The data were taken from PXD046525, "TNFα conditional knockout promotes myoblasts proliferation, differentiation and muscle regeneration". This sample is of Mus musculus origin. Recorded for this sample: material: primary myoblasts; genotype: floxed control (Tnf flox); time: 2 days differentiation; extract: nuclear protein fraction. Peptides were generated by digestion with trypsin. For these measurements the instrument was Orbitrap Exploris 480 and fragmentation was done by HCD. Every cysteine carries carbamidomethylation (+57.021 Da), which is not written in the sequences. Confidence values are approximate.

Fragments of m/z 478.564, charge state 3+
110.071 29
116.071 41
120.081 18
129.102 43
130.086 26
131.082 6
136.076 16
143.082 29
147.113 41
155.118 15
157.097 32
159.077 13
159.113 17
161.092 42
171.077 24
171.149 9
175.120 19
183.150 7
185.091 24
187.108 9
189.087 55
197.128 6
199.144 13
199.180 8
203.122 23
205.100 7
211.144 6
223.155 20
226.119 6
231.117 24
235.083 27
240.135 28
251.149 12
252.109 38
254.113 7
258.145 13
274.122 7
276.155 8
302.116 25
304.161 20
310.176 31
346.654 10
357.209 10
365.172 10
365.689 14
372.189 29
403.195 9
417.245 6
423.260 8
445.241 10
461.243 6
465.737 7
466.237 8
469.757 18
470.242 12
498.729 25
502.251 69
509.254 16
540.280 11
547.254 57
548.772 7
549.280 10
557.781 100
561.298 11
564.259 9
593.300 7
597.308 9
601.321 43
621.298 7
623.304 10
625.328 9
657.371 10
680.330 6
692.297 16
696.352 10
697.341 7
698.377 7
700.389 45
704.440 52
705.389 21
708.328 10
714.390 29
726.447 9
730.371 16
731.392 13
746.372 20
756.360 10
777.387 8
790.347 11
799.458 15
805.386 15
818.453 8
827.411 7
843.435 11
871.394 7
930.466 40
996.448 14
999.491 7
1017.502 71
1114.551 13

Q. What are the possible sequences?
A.
#1 STMPSSEGPHIYK - very strong

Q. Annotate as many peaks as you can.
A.
110.07  imm H
129.10  y1-H2O
130.09  y1-NH3
136.08  imm Y
147.11  y1
161.09  a2
171.08  b2-H2O
189.09  b2
302.12  b3-H2O
310.18  y2
372.19  y10^3
423.26  y3
465.74  y8^2
466.24  y8^2 M+1
509.25  y9^2
548.77  y10-H2O^2
557.78  y10^2
623.30  y11^2
657.37  y5
714.39  y6
843.44  y7
930.47  y8
999.49  y9-H2O
1017.50  y9
1114.55  y10